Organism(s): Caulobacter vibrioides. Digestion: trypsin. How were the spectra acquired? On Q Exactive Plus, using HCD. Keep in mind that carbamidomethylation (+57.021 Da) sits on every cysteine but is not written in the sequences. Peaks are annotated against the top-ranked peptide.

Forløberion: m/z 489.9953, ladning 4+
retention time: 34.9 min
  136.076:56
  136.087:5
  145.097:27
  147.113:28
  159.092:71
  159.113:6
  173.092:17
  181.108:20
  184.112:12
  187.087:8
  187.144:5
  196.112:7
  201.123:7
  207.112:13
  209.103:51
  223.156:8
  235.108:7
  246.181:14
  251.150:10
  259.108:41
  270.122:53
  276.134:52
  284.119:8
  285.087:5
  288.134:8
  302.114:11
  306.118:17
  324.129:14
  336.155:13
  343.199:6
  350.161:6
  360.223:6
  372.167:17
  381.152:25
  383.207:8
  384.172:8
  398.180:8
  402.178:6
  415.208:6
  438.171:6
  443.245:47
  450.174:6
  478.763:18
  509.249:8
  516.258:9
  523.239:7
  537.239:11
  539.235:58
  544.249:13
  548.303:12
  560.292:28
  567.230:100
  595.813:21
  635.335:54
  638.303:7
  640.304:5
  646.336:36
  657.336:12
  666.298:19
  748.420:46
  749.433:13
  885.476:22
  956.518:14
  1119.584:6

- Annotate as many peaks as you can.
  * 147.113 = y1 +K
* 246.181 = y2 +V
* 360.223 = y3 +N
* 548.303 = y5 +ST
* 635.335 = y6 +S
* 748.420 = y7 +L
* 885.476 = y8 +H
* 443.245 = y8 2+
* 956.518 = y9 +A
* 478.763 = y9 2+
* 1119.584 = y10 +Y
* 560.292 = y10 2+
* 595.813 = y11 2+ +A
* 646.336 = y12 2+ +T
* 209.103 = b2 +HA
* 324.129 = b3 +D
* 381.152 = b4 +G
* 567.230 = b5 +W
* 284.119 = b5 2+
* 666.298 = b6 +V
* 384.172 = b7 2+ +T
* 343.199 = y3-NH3
* 306.118 = b3-H2O
* 181.108 = a2
* 539.235 = a5
* 638.303 = a6
* 145.097 = internal TA-CO
* 173.092 = internal TA
* 201.123 = internal VT
* 207.112 = internal AY-CO
* 223.156 = internal HL-CO
* 235.108 = internal AY
* 251.150 = internal HL
* 336.155 = internal TAY
* 372.167 = internal YAH
* 136.076 = immonium Y
* 159.092 = immonium W

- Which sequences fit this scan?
  HADGWVTAYAHLSSTNVK, probability 0.99

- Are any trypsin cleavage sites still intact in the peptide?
  None were missed.

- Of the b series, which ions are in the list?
  b2, b3, b4, b5, b6 and b7.

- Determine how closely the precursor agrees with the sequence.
  With a calculated m/z of 489.9945, the error comes to +1.6 ppm.